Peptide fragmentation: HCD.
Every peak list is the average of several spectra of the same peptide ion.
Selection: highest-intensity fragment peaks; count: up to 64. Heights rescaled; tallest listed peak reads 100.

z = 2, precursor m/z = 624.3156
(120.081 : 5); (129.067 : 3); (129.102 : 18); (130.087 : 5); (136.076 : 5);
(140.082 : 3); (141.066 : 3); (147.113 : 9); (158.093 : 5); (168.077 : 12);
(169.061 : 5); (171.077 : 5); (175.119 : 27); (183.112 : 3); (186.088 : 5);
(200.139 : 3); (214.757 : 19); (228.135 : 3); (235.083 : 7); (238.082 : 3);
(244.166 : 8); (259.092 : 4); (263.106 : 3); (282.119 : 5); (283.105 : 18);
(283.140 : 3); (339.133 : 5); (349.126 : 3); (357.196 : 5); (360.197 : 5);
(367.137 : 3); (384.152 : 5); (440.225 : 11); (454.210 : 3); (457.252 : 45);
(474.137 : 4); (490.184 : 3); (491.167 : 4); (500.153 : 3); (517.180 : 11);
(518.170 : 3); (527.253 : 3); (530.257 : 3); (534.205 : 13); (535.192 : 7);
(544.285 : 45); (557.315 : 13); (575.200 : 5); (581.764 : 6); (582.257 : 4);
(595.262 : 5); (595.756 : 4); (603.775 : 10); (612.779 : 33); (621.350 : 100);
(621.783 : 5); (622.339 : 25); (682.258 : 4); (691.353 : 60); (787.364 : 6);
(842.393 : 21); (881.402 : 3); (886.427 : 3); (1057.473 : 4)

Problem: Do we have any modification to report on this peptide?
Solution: No, none to report.

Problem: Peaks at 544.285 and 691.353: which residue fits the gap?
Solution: Delta = 147.068; match: phenylalanine (F) (residue mass 147.068).

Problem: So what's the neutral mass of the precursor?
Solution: Neutral mass = 2 × (m/z − 1.00728) = 1246.617 Da.

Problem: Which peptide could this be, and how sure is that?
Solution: QGNTRFSPGQR (0.99)

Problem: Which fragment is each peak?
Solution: 691.353 = y6; 544.285 = y5; 457.252 = y4; 175.119 = y1; 283.105 = b3-NH3; 168.077 = b2-H2O; 440.225 = y4-NH3; 360.197 = y3; 169.061 = b2-NH3; 186.088 = b2; 384.152 = b4-NH3; 120.081 = imm. F; 282.119 = b3-H2O; 158.093 = a2; 527.253 = y5-NH3; 283.140 = PGQ internal

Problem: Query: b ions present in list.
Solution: b2.